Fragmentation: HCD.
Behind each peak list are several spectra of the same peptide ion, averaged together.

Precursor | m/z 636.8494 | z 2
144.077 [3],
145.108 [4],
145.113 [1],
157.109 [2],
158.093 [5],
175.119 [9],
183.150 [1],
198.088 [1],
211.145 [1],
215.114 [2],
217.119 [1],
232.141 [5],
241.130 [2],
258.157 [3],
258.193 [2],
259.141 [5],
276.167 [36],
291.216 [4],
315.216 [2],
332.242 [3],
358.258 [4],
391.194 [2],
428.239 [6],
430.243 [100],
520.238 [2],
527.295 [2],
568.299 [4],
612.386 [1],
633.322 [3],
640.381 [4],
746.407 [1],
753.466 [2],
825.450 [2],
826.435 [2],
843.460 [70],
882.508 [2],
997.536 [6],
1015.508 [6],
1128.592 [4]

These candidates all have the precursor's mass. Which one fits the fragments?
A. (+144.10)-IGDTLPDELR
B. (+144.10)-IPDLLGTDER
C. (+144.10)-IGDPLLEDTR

(+144.10)-IGDPLLEDTR, candidate C. Matched b and y ions by option: 6 for A, 5 for B and 16 for C.

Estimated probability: 99%
Ion assignments: 145.108: intact tag | 157.109: y1-H2O | 158.093: y1-NH3 | 175.119: y1 | 183.150: int(PL-CO) | 211.145: int(PL) | 258.157: y2-H2O | 258.193: b1 | 259.141: y2-NH3 | 276.167: y2 | 315.216: b2 | 391.194: y3 | 430.243: b3 | 520.238: y4 | 527.295: b4 | 568.299: int(PLLED) | 612.386: a5 | 633.322: y5 | 640.381: b5 | 746.407: y6 | 753.466: b6 | 825.450: y7-H2O | 826.435: y7-NH3 | 843.460: y7 | 882.508: b7 | 997.536: b8 | 1015.508: y9